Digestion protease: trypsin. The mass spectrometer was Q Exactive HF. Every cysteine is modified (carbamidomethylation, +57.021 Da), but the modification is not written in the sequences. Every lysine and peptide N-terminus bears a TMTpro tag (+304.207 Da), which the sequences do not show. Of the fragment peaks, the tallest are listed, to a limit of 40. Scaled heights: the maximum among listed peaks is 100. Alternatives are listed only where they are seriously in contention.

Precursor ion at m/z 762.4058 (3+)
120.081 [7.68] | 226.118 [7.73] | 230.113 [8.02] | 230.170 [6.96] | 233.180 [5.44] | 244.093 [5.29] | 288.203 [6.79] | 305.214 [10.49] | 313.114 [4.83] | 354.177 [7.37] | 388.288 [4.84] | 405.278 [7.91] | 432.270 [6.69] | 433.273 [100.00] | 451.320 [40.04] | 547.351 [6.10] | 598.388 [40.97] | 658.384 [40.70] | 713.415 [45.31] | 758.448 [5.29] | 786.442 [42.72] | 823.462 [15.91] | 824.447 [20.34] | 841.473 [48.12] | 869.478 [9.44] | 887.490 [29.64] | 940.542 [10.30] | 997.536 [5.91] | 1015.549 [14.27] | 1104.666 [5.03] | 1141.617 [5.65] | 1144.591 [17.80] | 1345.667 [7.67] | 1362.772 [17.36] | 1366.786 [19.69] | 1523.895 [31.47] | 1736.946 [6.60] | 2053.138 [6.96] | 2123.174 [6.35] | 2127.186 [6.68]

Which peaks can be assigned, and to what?
imm(F) at 120.081 | internal PQ at 226.118 | internal QT at 230.113 | internal EN at 244.093 | cleaved tag at 305.214 | internal PQQ at 354.177 | a1 at 405.278 | b1 at 433.273 | y1 at 451.320 | y2 at 598.388 | b3 at 658.384 | y3 at 713.415 | a4 at 758.448 | b4 at 786.442 | y4-H2O at 823.462 | y4-NH3 at 824.447 | y4 at 841.473 | b5-H2O at 869.478 | b5 at 887.490 | y5 at 940.542 | b6-H2O at 997.536 | b6 at 1015.549 | y7 at 1141.617 | b7 at 1144.591 | b9 at 1345.667

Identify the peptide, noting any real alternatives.
QPQQTQENSVQDFK
Match probability: 99%

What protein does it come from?
Ubiquitin carboxyl-terminal hydrolase (Usp33, F1LPJ7), residues 106 to 119 (not unique: other genes encoding it, 1).

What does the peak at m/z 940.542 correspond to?
m/z 940.542 is y5: the last 5 residues (VQDFK), charge 1+.